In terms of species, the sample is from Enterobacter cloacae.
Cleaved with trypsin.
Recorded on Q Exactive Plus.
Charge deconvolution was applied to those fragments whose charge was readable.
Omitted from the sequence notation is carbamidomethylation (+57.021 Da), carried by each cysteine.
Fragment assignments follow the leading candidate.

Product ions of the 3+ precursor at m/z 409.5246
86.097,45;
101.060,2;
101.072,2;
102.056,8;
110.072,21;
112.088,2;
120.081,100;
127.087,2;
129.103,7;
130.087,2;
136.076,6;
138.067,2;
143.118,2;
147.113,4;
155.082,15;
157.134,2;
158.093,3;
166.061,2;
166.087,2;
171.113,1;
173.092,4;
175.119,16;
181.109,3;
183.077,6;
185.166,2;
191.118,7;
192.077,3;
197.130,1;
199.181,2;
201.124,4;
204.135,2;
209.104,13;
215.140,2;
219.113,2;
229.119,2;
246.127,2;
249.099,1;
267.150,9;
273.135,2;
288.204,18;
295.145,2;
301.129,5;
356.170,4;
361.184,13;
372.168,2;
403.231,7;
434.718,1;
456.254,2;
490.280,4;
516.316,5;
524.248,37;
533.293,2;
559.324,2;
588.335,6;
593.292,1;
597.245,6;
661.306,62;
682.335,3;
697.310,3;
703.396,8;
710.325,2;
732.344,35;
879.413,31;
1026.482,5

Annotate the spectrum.
102.056 a(1), 110.072 H immonium, 112.088 R-NH3 immonium, 120.081 F immonium, 136.076 Y immonium, 158.093 y(1)-NH3, 173.092 a(2), 175.119 y(1), 181.109 internal AH-CO, 183.077 b(2)-H2O, 191.118 internal AF-CO, 209.104 internal AH, 219.113 internal AF, 267.150 internal FF-CO, 273.135 internal HY-CO, 295.145 internal FF, 301.129 internal HY, 356.170 internal FAH, 361.184 y(3), 372.168 internal AHY, 524.248 y(4), 661.306 y(5), 732.344 y(6), 879.413 y(7), 1026.482 y(8)

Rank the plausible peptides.
EAFFAHYGER (prob. 0.99)

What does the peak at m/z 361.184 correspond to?
m/z 361.184 is y(3): the last 3 residues (GER), charge 1+.

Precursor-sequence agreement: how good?
Since the calculated m/z is 409.5245, the error works out to +0.3 ppm.

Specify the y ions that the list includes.
y1, y3, y4, y5, y6, y7 and y8.

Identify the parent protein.
Lipoate-protein ligase A (lplA, A0AA42R1X9), residues 206 to 215; the same sequence is also encoded elsewhere (other genes: 1).